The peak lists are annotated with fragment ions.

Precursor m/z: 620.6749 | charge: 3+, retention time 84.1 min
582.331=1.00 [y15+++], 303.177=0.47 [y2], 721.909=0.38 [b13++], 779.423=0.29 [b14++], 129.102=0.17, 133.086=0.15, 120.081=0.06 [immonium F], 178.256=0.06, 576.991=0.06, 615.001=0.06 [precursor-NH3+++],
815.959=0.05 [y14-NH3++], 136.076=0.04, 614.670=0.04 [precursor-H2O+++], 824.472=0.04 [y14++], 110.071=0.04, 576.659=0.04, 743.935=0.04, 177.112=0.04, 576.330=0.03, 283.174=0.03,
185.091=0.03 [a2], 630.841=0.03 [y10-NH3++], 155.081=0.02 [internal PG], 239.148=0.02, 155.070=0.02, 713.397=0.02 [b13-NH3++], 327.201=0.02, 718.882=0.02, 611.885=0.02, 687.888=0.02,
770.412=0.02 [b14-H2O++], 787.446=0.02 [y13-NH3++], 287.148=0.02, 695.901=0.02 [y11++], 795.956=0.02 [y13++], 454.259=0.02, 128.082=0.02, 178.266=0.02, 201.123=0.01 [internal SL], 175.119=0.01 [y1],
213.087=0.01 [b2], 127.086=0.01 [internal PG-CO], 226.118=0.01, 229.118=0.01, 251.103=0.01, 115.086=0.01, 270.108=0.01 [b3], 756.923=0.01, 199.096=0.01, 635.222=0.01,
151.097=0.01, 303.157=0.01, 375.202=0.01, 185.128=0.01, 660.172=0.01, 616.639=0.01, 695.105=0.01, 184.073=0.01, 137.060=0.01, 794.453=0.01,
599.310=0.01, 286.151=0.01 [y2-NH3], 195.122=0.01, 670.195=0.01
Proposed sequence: DPGSLLSLFRRLSDQR 0.90
Modifications: none
Chemical formula: C80H134N26O25
Calculated monoisotopic mass: 1859.0013 Da
Matched intensity: 70%
Bonds covered: 7 of 15
Source protein: Amino acid transporter heavy chain SLC3A2 (SLC3A2, P08195)
Organism: Homo sapiens
Measured neutral mass: 1859.003 Da
Stretches of unproven order: S4-L5, L6-S13

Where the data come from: The specimen is from Homo sapiens. Conditions of this sample: material: brain tumor tissue; clinical group: medulloblastoma; extract: HLA class II immunoprecipitation (Tü39 and L243). Sample preparation did not include digestion with a protease. Spectra were recorded on Orbitrap Fusion Lumos using HCD fragmentation.